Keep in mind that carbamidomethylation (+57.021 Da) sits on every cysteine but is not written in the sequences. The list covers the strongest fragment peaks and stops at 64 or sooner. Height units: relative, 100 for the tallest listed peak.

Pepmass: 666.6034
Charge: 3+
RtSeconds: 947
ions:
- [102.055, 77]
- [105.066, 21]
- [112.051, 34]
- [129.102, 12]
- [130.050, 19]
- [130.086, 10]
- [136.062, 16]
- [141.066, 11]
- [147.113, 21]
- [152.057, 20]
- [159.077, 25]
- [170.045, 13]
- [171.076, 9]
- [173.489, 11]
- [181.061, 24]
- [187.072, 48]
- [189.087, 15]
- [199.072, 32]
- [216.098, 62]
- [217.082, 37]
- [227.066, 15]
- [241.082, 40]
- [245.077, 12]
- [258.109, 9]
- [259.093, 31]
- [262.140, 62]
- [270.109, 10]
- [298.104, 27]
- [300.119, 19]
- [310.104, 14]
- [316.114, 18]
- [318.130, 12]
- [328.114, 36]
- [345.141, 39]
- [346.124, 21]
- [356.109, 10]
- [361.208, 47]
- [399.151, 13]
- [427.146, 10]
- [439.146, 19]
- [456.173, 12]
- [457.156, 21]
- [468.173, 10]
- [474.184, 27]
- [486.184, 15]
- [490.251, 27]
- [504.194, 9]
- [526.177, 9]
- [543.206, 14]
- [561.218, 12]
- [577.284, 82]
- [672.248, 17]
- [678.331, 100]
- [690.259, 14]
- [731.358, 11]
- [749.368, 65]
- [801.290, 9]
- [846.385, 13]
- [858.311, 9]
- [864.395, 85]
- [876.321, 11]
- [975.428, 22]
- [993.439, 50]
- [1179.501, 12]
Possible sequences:
* SQEESEEGEEDATSEVDK (near certain, 99%)
Elemental formula: C77H120N20O42
Precursor error: +0.7 ppm
Organism: Homo sapiens
Peak labels: 147.113: y1, 262.140: y2, 361.208: y3, 490.251: y4, 577.284: y5, 678.331: y6, 749.368: y7, 864.395: y8, 993.439: y9, 1179.501: y11, 216.098: b2, 345.141: b3, 474.184: b4, 561.218: b5, 690.259: b6, 876.321: b8, 129.102: y1-H2O, 130.086: y1-NH3, 731.358: y7-H2O, 846.385: y8-H2O, 975.428: y9-H2O, 199.072: b2-NH3, 328.114: b3-NH3, 456.173: b4-H2O, 457.156: b4-NH3, 543.206: b5-H2O, 672.248: b6-H2O, 801.290: b7-H2O, 858.311: b8-H2O, 159.077: internal EG-CO, 171.076: internal TS-H2O, 187.072: internal EG, 189.087: internal TS, 217.082: internal ES, 227.066: internal ED-H2O, 241.082: internal EE-H2O, 245.077: internal ED, 258.109: internal QE, 259.093: internal EE, 298.104: internal EEG-H2O, 300.119: internal TSE-H2O, 316.114: internal EEG, 318.130: internal TSE, 346.124: internal EES, 102.055: Imm-E

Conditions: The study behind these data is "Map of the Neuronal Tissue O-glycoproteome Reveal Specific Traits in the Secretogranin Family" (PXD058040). Species of origin: Homo sapiens. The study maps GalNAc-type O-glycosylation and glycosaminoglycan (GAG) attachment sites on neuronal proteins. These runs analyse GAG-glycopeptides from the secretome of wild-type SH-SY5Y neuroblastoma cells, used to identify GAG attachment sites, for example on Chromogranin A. Sample details: strain: SH-SY5Y; material: conditioned culture medium (secretome); genotype: wild type; medium: serum-free RPMI. The proteins had been digested by trypsin. The instrument was Orbitrap Fusion, and the fragmentation method was HCD.